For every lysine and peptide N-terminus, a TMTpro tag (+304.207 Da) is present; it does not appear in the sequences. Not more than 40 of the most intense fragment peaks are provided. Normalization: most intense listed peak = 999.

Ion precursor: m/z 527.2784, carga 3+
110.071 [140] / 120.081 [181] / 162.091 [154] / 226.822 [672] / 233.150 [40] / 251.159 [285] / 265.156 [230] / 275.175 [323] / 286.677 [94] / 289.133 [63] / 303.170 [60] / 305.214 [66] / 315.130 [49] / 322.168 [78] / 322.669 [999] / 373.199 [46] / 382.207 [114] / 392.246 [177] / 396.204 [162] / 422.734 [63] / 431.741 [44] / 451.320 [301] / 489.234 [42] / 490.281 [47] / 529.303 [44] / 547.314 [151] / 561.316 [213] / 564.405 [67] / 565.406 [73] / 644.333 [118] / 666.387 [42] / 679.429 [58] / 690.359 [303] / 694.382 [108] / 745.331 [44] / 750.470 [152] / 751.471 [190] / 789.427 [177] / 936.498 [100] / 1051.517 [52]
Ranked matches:
1. SHDFVEAALMR (99%)
Calculated monoisotopic mass: 1578.8149 Da; Mass error: -1.0 ppm; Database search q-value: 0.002; Observed mass: 1578.813 Da
Annotation: {"110.07": "immonium H", "120.08": "immonium F", "265.16": "b_2^2", "289.13": "y_2-17", "305.21": "whole tag", "322.67": "b_3^2", "392.25": "b_1", "396.20": "b_4^2", "490.28": "y_4", "529.30": "b_2", "561.32": "y_5", "644.33": "b_3", "690.36": "y_6", "789.43": "y_7", "936.50": "y_8", "1051.52": "y_9"}

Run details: Digested with trypsin. MS/MS acquired on Orbitrap Fusion Lumos.